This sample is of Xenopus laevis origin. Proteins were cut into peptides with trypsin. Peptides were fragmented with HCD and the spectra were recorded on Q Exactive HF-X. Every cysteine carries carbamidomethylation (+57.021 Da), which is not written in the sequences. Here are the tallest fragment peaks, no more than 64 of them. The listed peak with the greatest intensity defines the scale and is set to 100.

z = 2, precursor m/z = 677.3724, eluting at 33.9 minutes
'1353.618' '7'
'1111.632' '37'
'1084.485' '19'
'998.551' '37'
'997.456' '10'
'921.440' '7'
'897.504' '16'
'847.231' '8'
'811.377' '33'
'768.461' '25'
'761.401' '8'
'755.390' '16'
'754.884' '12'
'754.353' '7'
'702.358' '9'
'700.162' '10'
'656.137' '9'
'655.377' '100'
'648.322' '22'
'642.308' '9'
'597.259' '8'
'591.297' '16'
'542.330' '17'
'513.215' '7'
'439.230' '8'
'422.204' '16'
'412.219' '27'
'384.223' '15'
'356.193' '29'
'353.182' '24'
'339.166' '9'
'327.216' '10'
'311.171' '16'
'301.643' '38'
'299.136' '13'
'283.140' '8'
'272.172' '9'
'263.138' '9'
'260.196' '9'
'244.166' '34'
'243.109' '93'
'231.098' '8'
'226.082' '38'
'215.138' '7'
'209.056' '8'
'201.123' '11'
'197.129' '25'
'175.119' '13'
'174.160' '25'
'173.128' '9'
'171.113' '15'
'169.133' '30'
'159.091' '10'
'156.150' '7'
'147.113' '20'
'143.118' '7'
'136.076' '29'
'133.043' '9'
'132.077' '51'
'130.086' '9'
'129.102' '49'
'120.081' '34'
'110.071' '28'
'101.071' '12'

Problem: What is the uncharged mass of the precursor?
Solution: From (m/z − 1.00728) × 2 we get 1352.730 Da.

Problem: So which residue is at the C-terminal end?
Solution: K (lysine).

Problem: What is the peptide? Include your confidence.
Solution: NQLTEIPSNLPK, probability 0.99

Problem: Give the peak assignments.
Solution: 101.071: Imm-Q, 129.102: y1-H2O, 130.086: y1-NH3, 147.113: y1, 226.082: b2-NH3, 243.109: b2, 244.166: y2, 299.136: PSN internal, 339.166: b3-NH3, 356.193: b3, 412.219: IPSN internal, 439.230: b4-H2O, 655.377: y6, 768.461: y7, 897.504: y8, 998.551: y9, 1111.632: y10

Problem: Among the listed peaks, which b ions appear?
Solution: b2 and b3.

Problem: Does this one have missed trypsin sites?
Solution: None present.

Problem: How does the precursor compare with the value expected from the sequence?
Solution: The calculated value is m/z 677.3723, and the resulting error is +0.2 ppm.